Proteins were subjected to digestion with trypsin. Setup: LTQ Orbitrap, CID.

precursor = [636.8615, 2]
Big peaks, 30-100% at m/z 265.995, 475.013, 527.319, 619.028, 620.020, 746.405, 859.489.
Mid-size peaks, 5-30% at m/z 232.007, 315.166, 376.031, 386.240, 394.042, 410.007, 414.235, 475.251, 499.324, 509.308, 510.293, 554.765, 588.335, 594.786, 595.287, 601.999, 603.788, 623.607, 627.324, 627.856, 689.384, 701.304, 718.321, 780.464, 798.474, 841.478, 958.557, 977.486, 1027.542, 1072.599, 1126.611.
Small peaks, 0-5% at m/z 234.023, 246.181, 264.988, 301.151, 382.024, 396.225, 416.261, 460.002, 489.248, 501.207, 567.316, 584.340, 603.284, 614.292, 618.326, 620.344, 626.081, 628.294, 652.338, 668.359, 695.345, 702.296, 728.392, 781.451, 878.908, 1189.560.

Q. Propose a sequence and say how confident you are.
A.
1. ISNVLGTINDVK - 99%

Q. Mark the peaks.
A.
  246.181 y(2)
  475.251 y(4)
  588.335 y(5)
  689.384 y(6)
  746.405 y(7)
  859.489 y(8)
  958.557 y(9)
  1072.599 y(10)
  315.166 b(3)
  414.235 b(4)
  527.319 b(5)
  584.340 b(6)
  798.474 b(8)
  1027.542 b(10)
  1126.611 b(11)
  728.392 y(7)-18
  841.478 y(8)-18
  396.225 b(4)-18
  509.308 b(5)-18
  510.293 b(5)-17
  567.316 b(6)-17
  668.359 b(7)-17
  780.464 b(8)-18
  781.451 b(8)-17
  386.240 a(4)
  499.324 a(5)
  627.856 parent-18^2
  301.151 internal-SNV

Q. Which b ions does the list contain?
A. b3, b4, b5, b6, b8, b10 and b11.

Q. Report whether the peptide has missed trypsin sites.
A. The peptide contains none.

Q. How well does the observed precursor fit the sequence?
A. theoretical_mz=636.8615; error=-0.1 ppm.

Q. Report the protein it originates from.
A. Probable cysteine desulfurase (csd, P63518), residues 176 to 187.